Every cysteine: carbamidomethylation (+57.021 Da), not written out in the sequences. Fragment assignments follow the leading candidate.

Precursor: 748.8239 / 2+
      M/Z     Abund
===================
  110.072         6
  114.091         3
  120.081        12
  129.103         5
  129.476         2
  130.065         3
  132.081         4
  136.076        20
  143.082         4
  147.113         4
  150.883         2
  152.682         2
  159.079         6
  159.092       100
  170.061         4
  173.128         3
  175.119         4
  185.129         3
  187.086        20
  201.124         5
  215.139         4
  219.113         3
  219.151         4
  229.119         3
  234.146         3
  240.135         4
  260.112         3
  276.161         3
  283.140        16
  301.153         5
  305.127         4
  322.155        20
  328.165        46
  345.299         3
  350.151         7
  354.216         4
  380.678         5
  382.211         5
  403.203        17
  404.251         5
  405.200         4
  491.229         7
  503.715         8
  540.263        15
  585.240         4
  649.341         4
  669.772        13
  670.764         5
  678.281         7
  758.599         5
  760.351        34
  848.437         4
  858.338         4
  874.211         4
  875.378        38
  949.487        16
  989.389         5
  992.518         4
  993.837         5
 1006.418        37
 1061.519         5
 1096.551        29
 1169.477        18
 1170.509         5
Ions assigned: 175.12 (y1), 403.20 (y3), 540.26 (y4), 760.35 (y6), 380.68 (y6^2+), 875.38 (y7), 1006.42 (y8), 503.72 (y8^2+), 1169.48 (y9), 585.24 (y9^2+), 678.28 (y10^2+), 328.17 (b2), 491.23 (b3), 858.34 (y7-NH3), 989.39 (y8-NH3), 669.77 (y10-NH3^2+), 114.09 (a1), 322.16 (WY-CO internal), 350.15 (WY internal), 110.07 (immonium H), 136.08 (immonium Y), 159.09 (immonium W)
Proposed peptide: (+42.01)-VWYMDGYHNNR
Conf.: confident, 99%
Mods: acetylation on the N-terminus | Molecular formula: C67H89N19O19S | Monoisotopic mass: 1495.6303 Da | Precursor mass error: +2.0 ppm | Matched intensity: 64% | From protein: Noelin (OLFM1, Q99784) | Location: 262-272 | Taxon: Homo sapiens | Neutral mass: 1495.633 Da | Order not fixed by the main ion series: G6-Y7

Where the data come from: Derived from Homo sapiens. Proteolytic enzyme: trypsin. The technique used to fragment the peptides was HCD.